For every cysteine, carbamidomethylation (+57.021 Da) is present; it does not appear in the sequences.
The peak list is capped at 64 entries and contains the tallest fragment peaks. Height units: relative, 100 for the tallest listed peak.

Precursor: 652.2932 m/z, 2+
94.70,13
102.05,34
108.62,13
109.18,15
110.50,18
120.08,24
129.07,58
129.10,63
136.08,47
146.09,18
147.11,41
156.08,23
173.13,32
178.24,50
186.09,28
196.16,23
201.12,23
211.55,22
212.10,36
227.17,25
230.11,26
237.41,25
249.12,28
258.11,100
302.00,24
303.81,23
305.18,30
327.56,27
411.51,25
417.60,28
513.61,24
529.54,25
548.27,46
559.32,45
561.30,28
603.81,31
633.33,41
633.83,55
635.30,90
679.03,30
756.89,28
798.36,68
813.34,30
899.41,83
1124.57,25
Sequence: AGEFTYSGGEGTK 0.99
Modified residues: none
Formula: C56H82N14O22
Error: -0.7 ppm
Intensity explained: 48%
Bonds covered: 9 of 12
Residues the ladder does not order: A1-G2, G9-E10, G11-T12
What each peak is:
m/z 147.11: y1 +K
m/z 305.18: y3 +GT
m/z 548.27: y6 +GGE
m/z 635.30: y7 +S
m/z 798.36: y8 +Y
m/z 899.41: y9 +T
m/z 129.07: b2 +AG
m/z 258.11: b3 +E
m/z 813.34: b8
m/z 129.10: y1-H2O
m/z 230.11: a3
m/z 249.12: internal-FT
m/z 102.05: imm(E)
m/z 120.08: imm(F)
m/z 136.08: imm(Y)

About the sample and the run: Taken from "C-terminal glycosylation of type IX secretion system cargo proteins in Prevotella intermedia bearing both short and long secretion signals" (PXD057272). Biological source: Prevotella intermedia ATCC 25611 = DSM 20706. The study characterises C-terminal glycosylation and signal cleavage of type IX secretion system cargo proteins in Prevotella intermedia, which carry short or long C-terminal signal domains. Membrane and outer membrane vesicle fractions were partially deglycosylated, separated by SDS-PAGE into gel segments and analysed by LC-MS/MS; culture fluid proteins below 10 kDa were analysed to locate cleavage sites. Sample conditions: strain: ATCC 25611; medium: brain-heart infusion and tryptic soy broth with hemin, vitamin K and cysteine; time: 24 h growth. Digestion was done with trypsin. MS/MS acquired on Orbitrap Fusion Lumos.